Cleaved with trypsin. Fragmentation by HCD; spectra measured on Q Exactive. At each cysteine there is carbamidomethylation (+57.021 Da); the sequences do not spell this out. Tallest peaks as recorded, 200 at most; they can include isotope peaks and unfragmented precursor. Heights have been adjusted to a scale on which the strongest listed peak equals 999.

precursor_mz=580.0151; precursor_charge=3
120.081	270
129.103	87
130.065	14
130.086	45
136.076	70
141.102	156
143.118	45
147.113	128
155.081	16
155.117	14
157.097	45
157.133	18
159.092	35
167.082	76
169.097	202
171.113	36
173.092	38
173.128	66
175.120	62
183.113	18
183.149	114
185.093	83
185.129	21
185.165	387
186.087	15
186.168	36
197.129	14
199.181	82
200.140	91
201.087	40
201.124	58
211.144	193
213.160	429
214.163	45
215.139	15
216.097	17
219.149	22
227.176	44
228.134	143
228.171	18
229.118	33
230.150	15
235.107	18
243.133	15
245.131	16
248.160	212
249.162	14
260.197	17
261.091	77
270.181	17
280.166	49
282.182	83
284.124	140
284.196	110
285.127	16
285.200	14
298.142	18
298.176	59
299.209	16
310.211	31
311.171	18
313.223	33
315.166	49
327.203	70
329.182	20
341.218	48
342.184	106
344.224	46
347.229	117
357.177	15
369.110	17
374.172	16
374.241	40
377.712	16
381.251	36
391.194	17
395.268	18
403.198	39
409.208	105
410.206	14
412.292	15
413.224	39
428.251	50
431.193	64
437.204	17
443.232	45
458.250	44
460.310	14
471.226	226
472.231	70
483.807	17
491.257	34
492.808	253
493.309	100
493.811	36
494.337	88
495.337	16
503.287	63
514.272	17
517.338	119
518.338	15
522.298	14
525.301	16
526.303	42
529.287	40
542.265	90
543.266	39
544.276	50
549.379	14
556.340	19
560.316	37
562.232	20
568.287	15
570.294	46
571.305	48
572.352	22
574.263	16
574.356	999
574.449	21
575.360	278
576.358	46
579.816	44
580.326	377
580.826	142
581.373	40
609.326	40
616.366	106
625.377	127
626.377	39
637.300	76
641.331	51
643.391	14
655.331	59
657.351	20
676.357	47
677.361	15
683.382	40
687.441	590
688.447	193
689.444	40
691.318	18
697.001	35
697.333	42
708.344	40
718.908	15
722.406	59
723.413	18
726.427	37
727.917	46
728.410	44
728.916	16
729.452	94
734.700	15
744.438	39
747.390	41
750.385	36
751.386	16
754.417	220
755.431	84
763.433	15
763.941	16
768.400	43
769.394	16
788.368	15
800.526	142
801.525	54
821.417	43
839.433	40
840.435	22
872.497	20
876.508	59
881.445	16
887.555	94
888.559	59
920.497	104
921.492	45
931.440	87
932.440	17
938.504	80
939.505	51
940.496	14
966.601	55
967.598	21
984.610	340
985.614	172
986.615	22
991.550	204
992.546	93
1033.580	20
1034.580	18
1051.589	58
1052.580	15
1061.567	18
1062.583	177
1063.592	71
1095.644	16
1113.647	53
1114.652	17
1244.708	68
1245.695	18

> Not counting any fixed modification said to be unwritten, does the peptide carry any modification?
The answer is no.

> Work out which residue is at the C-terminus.
Lysine (K).

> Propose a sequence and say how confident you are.
VLAPLMEPSILGGIVTK
Reliability: 0.90
Lower-ranked matches: n/a

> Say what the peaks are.
y1-H2O = 129.10, y1-NH3 = 130.09, internal-AP-CO = 141.10, internal-LG-CO = 143.12, y1 = 147.11, internal-PS-CO = 157.10, internal-LA-CO = 157.13, internal-PS-H2O = 167.08, internal-AP = 169.10, internal-LG = 171.11, internal-SI-CO = 173.13, internal-SI-H2O = 183.11, internal-PL-CO = 183.15, internal-PS = 185.09, internal-LA = 185.13, a2 = 185.17, a2 isotope = 186.17, internal-IL-CO = 199.18, internal-SI = 201.12, internal-PL = 211.14, b2 = 213.16, b2 isotope = 214.16, internal-IL = 227.18, internal-LGG = 228.13, y2-H2O = 230.15, internal-LM = 245.13, y2 = 248.16, y2 isotope = 249.16, internal-ME = 261.09, internal-GIV = 270.18, internal-PSI-H2O = 280.17, internal-LAP = 282.18, b3 = 284.20, b3 isotope = 285.20, internal-PSI = 298.18, internal-GGIV = 327.20, internal-ILGG = 341.22, internal-PLM = 342.18, y7++ = 344.22, y3 = 347.23, internal-LME = 374.17, b4 = 381.25, internal-LAPL = 395.27, internal-APLM = 413.22, y4 = 460.31, internal-PLME = 471.23, internal-PLME isotope = 472.23, y10-H2O++ = 483.81, y10++ = 492.81, y10++ isotope = 493.31, y10++ 2nd isotope = 493.81, b5 = 494.34, b5 isotope = 495.34, y5 = 517.34, y5 isotope = 518.34, internal-PSILGG = 525.30, y6-H2O = 556.34, y6 = 574.36, y6 isotope = 575.36, b6 = 625.38, b6 isotope = 626.38, y7 = 687.44, y7 isotope = 688.45, y14-H2O++ = 718.91, a7 = 726.43, y14++ = 727.92, b7 = 754.42, y15++ = 763.43, y15++ isotope = 763.94, y8 = 800.53, y8 isotope = 801.53, y9 = 887.56, y9 isotope = 888.56, b9-H2O = 920.50, b9 = 938.50, b9 isotope = 939.51, y10-H2O = 966.60, y10-H2O isotope = 967.60, y10 = 984.61, y10 isotope = 985.61, y10 2nd isotope = 986.62, b10-H2O = 1033.58, b10-H2O isotope = 1034.58, b10 = 1051.59, y11-H2O = 1095.64, y11 = 1113.65, y11 isotope = 1114.65